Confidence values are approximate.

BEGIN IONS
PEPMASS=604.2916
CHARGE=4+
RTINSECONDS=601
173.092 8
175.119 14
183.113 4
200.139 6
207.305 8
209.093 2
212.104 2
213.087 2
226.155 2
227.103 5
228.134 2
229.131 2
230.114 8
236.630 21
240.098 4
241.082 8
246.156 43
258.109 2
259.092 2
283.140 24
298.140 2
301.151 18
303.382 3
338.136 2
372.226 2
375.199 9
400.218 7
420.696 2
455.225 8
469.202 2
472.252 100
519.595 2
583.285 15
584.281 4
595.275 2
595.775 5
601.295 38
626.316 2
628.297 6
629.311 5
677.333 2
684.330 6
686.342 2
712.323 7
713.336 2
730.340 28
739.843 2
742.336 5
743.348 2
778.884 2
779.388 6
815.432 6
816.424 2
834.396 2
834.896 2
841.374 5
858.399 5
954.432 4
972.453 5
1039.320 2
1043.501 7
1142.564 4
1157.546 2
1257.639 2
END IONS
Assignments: y1 = 175.119; y2 = 246.156; y3 = 375.199; y4 = 472.252; y4++ = 236.630; y5 = 601.295; y6 = 730.340; y7 = 858.399; b2 = 173.092; b3 = 301.151; b4 = 400.218; b8 = 815.432; b13++ = 686.342; b15++ = 778.884; b15+++ = 519.595; y2-NH3 = 229.131; y4-NH3 = 455.225; y5-H2O = 583.285; y6-H2O = 712.323; y7-NH3 = 841.374; y7-H2O++ = 420.696; y8-H2O = 954.432; b3-H2O = 283.140; b13-H2O++ = 677.333; b16-NH3++ = 834.396; a4 = 372.226; int. QV-CO = 200.139; int. EP-H2O = 209.093; int. TQ-H2O = 212.104; int. PK = 226.155; int. EP = 227.103; int. QV = 228.134; int. TQ = 230.114; int. QE-H2O = 240.098; int. EE-H2O = 241.082; int. QE = 258.109; int. EE = 259.092; int. PEA = 298.140; int. PKDESA = 628.297; b16-NH3++ iso1 = 834.896
Leading candidate: ATQVGEKTPKDESANQEEPEAR
Reliability: confident
Modifications: none; Formula: C98H160N30O41; Theoretical neutral mass: 2413.1357 Da; Error: +0.6 ppm; Bond coverage: 12 of 21; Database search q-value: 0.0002; Order not fixed by the main ion series: A1-T2, G5-T8, P9-S13, A14-N15

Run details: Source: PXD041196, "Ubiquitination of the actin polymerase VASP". The sample was sourced from Homo sapiens. Sample details: strain: HEK293; material: immunoprecipitated Myc-VASP gel band; genotype: overexpression of Myc-tagged human VASP; treatment: MG-132; dose: 10 µM; time: 1 h; extract: Myc immunoprecipitation. Proteolysis was carried out with trypsin. Instrument: Q Exactive HF, HCD.